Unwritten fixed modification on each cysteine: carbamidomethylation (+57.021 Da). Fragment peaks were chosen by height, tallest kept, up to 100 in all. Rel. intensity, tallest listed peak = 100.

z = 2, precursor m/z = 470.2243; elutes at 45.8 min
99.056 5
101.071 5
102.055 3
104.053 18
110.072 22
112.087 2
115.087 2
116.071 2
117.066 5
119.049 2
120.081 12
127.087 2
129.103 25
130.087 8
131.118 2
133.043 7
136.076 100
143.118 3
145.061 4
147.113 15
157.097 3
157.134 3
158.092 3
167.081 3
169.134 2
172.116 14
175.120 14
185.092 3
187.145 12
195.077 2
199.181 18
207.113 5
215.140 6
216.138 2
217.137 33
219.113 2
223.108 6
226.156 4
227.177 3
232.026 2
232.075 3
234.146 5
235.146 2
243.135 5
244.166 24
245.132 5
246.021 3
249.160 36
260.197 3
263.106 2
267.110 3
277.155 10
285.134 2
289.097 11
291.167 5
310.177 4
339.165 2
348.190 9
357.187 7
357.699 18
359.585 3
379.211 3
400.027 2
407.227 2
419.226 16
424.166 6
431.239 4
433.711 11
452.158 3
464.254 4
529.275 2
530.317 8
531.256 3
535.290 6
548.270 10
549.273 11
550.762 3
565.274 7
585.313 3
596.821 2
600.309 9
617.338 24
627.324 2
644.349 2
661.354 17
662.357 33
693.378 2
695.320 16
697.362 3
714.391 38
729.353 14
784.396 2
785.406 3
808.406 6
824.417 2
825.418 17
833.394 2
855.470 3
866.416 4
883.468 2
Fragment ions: 147.113 (y1 +K), 244.166 (y2 +P), 407.227 (y3 +Y), 464.254 (y4 +G), 535.290 (y5 +A), 695.320 (y6 +C), 808.406 (y7 +L), 245.132 (b2 +ML), 129.103 (y1-18), 130.087 (y1-17), 226.156 (y2-18), 217.137 (a2), 289.097 (internal CAG), 452.158 (internal CAGY), 104.053 (immonium M), 133.043 (immonium C(cam)), 136.076 (immonium Y)
Suggested sequence: MLCAGYPK (high)
Modified residues: only the fixed ones | Formula: C41H66N10O11S2 | Precursor error: -1.4 ppm | Explained intensity: 34% | Bond coverage: 7 of 7 | Protein match: Peptidase S1 domain-containing protein (692777, A0A8R2LV40) | Location: 235-242 | Organism: Bombyx mori | Stretches of unproven order: none
Further peaks fit a co-eluting peptide: LYLEAGGSK (2+, m/z 469.25): 234.146 (y2), 277.155 (b2), 291.167 (y3), 348.190 (y4), 419.226 (y5), 548.270 (y6), 661.354 (y7), 824.417 (y8)

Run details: The origin of the sample is Bombyx mori. Sample details: material: whole animal; time: pupa, day 3 post-pupation; stage: pupa. The protease used was trypsin. Fragment spectra were generated by HCD and measured on Orbitrap Exploris 480.